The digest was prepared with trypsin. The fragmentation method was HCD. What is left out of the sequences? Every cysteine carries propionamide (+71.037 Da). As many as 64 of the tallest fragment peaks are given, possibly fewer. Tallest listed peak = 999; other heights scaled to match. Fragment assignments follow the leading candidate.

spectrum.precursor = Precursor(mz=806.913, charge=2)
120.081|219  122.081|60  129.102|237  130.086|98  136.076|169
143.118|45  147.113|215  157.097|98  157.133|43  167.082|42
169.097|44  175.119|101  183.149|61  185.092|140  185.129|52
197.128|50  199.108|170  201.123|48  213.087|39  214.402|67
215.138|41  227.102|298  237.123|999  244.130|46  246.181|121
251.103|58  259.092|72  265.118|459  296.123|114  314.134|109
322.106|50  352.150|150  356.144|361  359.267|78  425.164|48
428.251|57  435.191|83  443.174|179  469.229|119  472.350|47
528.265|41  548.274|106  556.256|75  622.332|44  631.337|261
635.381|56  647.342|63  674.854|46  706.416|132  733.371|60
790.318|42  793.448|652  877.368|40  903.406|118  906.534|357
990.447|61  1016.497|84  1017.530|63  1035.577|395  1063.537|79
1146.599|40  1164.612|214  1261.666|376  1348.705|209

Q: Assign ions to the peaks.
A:
| m/z | ion |
|---|---|
| 147.113 | y1 +K |
| 246.181 | y2 +V |
| 359.267 | y3 +L |
| 472.350 | y4 +I |
| 635.381 | y5 +M(diox) |
| 706.416 | y6 +A |
| 793.448 | y7 +S |
| 906.534 | y8 +I |
| 1035.577 | y9 +E |
| 1164.612 | y10 +E |
| 1261.666 | y11 +P |
| 631.337 | y11++ |
| 1348.705 | y12 +S |
| 674.854 | y12++ |
| 265.118 | b2 +TY |
| 352.150 | b3 +S |
| 129.102 | y1-H2O |
| 130.086 | y1-NH3 |
| 1146.599 | y10-H2O |
| 622.332 | y11-H2O++ |
| 237.123 | a2 |
| 157.097 | int. SP-CO |
| 167.082 | int. SP-H2O |
| 185.092 | int. SP |
| 199.108 | int. PE-CO |
| 201.123 | int. IS |
| 227.102 | int. PE |
| 251.103 | int. YS |
| 259.092 | int. EE |
| 296.123 | int. SPE-H2O |
| 314.134 | int. SPE |
| 322.106 | int. SAM(diox) |
| 356.144 | int. PEE |
| 435.191 | int. ISAM(diox) |
| 443.174 | int. SPEE |
| 469.229 | int. PEEI |
| 556.256 | int. PEEIS |
| 136.076 | immonium Y |

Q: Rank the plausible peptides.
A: TYSPEEISAM(diox)ILVK - 90%